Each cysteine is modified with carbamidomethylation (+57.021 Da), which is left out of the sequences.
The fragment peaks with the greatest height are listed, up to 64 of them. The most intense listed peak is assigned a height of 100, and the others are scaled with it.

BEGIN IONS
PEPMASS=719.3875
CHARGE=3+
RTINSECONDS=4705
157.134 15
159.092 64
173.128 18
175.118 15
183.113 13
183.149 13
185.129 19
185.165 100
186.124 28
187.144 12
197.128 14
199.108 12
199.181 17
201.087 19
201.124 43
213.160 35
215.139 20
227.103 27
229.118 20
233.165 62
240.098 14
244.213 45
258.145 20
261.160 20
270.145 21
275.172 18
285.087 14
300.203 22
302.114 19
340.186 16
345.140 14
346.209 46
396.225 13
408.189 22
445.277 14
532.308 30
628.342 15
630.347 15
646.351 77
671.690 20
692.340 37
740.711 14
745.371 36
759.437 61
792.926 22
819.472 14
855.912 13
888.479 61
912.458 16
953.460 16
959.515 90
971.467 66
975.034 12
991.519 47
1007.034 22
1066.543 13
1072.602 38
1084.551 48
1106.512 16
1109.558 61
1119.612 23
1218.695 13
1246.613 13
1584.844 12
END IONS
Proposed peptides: {"LSSLTQDPEILAEINSVAQK": "high, 99%"}
Calculated monoisotopic mass: 2155.1372 Da
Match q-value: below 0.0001
Source protein: 4-alpha-glucanotransferase (EHI_148560, C4LT26)
Position in protein: 324-343
Protein's organism: Entamoeba histolytica
Precursor neutral mass: 2155.141 Da
Order not shown by the fragments: L1-S2, S3-Q6, P8-E9, Q19-K20
Fragment matches: int LA-CO 157.134, a2 173.128, b2-H2O 183.113, int LA 185.129, int LT-CO 187.144, int LT-H2O 197.128, int PE-CO 199.108, int AE 201.087, b2 201.124, int LT 215.139, int PE 227.103, y2-NH3 258.145, b3-H2O 270.145, y2 275.172, int PEI 340.186, int TQD 345.140, y3 346.209, y4 445.277, y5 532.308, y6-H2O 628.342, b6 630.347, y6 646.351, b7 745.371, y7 759.437, y8 888.479, b9-H2O 953.460, y9 959.515, b9 971.467, b10-H2O 1066.543, y10 1072.602, b10 1084.551

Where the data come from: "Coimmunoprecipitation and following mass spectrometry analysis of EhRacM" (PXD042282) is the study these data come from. The sample material stems from Entamoeba histolytica HM-1:IMSS. Recorded for this sample: strain: HM-1:IMSS; material: trophozoites; genotype: HA-EhRacM overexpression; treatment: DSP crosslinking; medium: BIS medium; extract: anti-HA co-immunoprecipitation eluate. Proteolysis was carried out with trypsin. The experiment used Orbitrap Fusion Lumos as its mass spectrometer.